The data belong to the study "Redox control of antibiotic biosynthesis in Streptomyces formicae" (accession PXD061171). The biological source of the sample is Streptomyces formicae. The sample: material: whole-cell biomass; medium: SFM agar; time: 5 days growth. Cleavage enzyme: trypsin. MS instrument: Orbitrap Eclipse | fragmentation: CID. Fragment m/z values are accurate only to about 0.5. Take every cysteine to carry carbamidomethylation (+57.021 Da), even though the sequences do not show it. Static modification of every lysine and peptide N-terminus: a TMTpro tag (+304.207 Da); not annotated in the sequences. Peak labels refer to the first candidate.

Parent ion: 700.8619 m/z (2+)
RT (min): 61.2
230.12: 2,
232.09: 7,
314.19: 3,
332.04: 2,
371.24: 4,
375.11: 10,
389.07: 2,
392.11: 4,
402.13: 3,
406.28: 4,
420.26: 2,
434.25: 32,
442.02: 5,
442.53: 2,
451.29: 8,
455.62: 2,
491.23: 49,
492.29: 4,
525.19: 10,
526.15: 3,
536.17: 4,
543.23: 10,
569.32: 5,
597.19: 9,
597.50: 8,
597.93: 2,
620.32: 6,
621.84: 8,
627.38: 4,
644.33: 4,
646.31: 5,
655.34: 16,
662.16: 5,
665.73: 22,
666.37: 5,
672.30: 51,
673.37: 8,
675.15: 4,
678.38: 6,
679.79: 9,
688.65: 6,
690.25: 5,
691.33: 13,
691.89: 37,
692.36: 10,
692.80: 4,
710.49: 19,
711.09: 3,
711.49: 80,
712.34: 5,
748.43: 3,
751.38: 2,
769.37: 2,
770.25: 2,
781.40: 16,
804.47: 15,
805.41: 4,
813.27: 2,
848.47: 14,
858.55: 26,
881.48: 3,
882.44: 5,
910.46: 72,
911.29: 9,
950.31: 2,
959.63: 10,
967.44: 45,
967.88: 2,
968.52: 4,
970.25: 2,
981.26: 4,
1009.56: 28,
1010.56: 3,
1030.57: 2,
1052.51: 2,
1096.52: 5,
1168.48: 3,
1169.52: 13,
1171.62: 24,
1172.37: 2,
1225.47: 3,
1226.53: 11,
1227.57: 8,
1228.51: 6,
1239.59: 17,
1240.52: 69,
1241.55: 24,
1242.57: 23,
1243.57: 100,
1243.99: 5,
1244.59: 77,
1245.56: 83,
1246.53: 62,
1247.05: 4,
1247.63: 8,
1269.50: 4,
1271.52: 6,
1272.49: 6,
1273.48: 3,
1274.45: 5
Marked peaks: y2 +GR (232.09), y3 +C (392.11), y4 +V (491.23), y5 +E (620.32), y6 +A (691.33), y7 +L (804.47), y8 +Y (967.44), b1 +E (434.25), b2 +Y (597.19), b3 +L (710.49), b4 +A (781.40), b5 +E (910.46), b6 +V (1009.56), b7 +C (1169.52), b8 +G (1226.53), y3-NH3 (375.11), a1 (406.28), a2 (569.32), a5 (882.44), p-H2O++ (691.89), y4 M+1 (492.29), y7 M+1 (805.41), b5 M+1 (911.29), b6 M+1 (1010.56), b8 M+1 (1227.57)
Peptide candidates:
  EYLAEVCGR (0.99)
PTMs: only the fixed ones | Calculated mass: 1399.7090 Da | Intensity explained: 31% | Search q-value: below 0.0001 | Precursor neutral mass: 1399.709 Da | Order not fixed by the main ion series: none